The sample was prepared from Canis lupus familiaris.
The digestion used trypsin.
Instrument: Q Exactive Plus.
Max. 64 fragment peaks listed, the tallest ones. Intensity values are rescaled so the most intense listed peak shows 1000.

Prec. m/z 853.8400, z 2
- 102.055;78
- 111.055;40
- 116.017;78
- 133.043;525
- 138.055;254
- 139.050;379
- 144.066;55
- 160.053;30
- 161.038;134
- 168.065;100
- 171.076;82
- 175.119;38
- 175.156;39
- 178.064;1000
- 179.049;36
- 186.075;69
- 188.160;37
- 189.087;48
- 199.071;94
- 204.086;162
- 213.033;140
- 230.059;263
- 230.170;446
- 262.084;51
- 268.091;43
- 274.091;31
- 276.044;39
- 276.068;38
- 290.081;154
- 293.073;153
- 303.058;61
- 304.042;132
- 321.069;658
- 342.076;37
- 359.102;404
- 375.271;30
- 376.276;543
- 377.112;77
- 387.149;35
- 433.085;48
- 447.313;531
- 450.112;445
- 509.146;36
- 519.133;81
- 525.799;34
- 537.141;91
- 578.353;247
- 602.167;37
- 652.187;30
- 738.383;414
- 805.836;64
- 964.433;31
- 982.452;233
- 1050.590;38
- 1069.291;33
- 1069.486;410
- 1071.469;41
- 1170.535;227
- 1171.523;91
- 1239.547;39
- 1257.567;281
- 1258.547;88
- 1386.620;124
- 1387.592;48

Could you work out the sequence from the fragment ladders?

The precursor m/z of 853.8400 at charge 2+ translates to a neutral mass of 1705.665 Da.

In the y series, reading runs from the C-terminus and begins at water plus a proton (19.018):
y1 376.276: +357.258 = K(+229.16)
y2 447.313: +71.037 = A
y3 578.353: +131.040 = M
y4 738.383: +160.030 = C(+57.02)
y6 982.452: +244.069 = a gap that could be D + E, or M(+15.99) + P
y7 1069.486: +87.034 = S
y8 1170.535: +101.049 = T
y9 1257.567: +87.032 = S
y10 1386.620: +129.053 = E
The last y ion falls 320.05 short of MH+, which corresponds to a mass that would fit C(+57.02) + C(+57.02)

Start at 1.007 (a proton) and follow the b series from the N-terminus:
b2 321.069: +320.062 = a mass that would fit C(+57.02) + C(+57.02)
b3 450.112: +129.043 = E
b4 537.141: +87.029 = S

These steps get as far as <gap 320.062>ESTS<gap 244.069>C[+57.0215]MAK[+229.1629], leaving the gaps open.

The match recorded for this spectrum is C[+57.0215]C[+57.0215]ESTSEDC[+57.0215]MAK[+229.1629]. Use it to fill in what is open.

C[+57.0215]C[+57.0215] weighs 320.061, for the gap of 320.062.
ED weighs 244.070, for the gap of 244.069.
Whole peptide: calculated 1705.662 Da, measured 1705.665.

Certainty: high
Annotated peaks:
376.276 y1
447.313 y2
578.353 y3
738.383 y4
982.452 y6
1069.486 y7
1170.535 y8
1257.567 y9
1386.620 y10
321.069 b2
450.112 b3
537.141 b4
1239.547 y9-H2O
303.058 b2-H2O
519.133 b4-H2O
133.043 a1
293.073 a2
509.146 a4
171.076 int(ST-H2O)
189.087 int(ST)
262.084 int(C[+57.0215]E-CO)
290.081 int(C[+57.0215]E)
359.102 int(C[+57.0215]ES-H2O)
377.112 int(C[+57.0215]ES)
102.055 immonium E
230.170 whole tag